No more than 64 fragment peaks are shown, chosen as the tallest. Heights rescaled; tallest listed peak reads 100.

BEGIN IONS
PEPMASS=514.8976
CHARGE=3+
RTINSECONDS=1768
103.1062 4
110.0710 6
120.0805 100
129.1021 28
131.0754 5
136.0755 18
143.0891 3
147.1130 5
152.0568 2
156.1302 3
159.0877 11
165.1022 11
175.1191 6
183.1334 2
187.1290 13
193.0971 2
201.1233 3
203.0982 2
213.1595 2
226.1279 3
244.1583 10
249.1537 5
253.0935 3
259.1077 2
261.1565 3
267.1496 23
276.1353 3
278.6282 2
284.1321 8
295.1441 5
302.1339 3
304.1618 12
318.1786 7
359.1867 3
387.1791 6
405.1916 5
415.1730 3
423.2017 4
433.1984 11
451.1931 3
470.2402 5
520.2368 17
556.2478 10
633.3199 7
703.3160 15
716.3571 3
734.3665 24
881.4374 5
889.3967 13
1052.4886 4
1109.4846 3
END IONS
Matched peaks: Imm-H at 110.0710, Imm-F at 120.0805, Imm-Y at 136.0755, y1 at 175.1191, internal HD at 253.0935, b2-NH3 at 259.1077, b2 at 276.1353, y4²⁺ at 278.6282, y2 at 304.1618, y4 at 556.2478, y5 at 703.3160, y6 at 889.3967, y8 at 1109.4846
Proposed sequence: FQSAGYWFHDER
Confidence in the match: firm, 99%
Other contenders: nothing close
Modifications: none; Formula: C72H91N19O20; Monoisotopic mass: 1541.6688 Da; Mass error: +1.4 ppm; Intensity explained: 42%; Cleavages seen: 7 of 11; Observed mass: 1541.671 Da

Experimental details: Digestion protease: trypsin.